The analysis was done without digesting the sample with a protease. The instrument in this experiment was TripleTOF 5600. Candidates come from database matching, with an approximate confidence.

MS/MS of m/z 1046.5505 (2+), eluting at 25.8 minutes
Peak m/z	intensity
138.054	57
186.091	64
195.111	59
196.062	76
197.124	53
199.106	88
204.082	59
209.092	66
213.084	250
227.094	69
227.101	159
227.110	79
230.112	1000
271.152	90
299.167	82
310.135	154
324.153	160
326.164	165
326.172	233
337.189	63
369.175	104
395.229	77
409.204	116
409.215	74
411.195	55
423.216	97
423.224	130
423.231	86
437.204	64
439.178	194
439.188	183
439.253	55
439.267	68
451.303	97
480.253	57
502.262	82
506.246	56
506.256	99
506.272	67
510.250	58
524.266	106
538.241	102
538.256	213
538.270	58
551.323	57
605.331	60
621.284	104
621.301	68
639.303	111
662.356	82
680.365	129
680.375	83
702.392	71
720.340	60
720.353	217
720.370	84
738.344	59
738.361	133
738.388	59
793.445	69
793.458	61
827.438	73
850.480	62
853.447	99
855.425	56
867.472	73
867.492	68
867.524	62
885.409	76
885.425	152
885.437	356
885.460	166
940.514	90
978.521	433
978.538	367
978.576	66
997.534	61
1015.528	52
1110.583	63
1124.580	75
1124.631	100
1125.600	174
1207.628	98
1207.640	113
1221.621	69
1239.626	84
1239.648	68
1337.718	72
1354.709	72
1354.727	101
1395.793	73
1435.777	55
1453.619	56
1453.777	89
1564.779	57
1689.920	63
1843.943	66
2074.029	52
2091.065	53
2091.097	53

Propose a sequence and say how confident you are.
DPPEVTVFPKEPVELGQPN [99%]

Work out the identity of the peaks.
230.112: y2, 885.437: b8, 213.084: b2, 326.172: int PEV, 720.353: b7-H2O, 538.256: b5, 439.178: b4, 324.153: int PPE, 310.135: b3, 738.361: b7, 423.224: int PPEV, 680.365: int PKEPVE, 639.303: b6, 524.266: int PPEVT, 621.284: b6-H2O, 853.447: y8, 1207.628: y11, 940.514: y17 2+, 1453.777: y13, 1239.626: b11, 502.262: int FPKE, 299.167: int LGQ, 827.438: y15 2+, 1354.709: y12, 1337.718: y12-NH3, 1221.621: b11-H2O, 1110.583: b10, 738.388: y7-H2O, 510.250: a5, 1564.779: b14, 551.323: int PKEPV, 1435.777: b13, 439.253: int PVEL